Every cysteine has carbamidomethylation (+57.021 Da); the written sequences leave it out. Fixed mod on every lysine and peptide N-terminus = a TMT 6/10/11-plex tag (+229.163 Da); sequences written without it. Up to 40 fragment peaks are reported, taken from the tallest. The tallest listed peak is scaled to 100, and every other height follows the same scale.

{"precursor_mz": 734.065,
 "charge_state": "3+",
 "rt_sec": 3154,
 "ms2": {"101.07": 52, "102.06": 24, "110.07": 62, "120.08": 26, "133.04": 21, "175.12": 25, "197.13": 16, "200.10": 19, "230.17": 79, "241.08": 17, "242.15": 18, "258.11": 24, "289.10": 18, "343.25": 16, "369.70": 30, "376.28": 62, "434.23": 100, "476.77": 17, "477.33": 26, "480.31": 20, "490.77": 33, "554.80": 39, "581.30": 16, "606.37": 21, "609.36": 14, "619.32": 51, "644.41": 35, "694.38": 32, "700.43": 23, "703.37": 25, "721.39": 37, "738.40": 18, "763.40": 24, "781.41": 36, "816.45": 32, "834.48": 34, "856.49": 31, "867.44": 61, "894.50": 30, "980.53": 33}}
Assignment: MYGISLCQAILDETK
Probability: 99%
Intensity explained: 38%
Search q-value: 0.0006
Protein: Annexin A1 (ANXA1, P04083)
Taxon: Homo sapiens
Neutral mass: 2199.173 Da
Residues the ladder does not order: M1-G3, C7-I10
Assignments:
  376.28 y1
  477.33 y2
  606.37 y3
  721.39 y4
  834.48 y5
  581.30 b3
  694.38 b4
  781.41 b5
  894.50 b6
  763.40 b5-18
  101.07 imm(Q)
  102.06 imm(E)
  133.04 imm(C(cam))
  230.17 intact tag

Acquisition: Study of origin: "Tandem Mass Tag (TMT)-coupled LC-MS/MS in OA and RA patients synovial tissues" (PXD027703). Species of origin: Homo sapiens. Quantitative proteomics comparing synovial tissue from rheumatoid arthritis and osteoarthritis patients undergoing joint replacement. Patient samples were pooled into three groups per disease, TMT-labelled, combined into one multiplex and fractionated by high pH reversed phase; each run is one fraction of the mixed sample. Conditions of this sample: run type: fraction series; material: synovial tissue; mixed groups: rheumatoid arthritis pools and osteoarthritis pools; extract: high pH reversed-phase peptide fraction. Cleaved with trypsin. MS2 spectra: HCD, acquired on Q Exactive.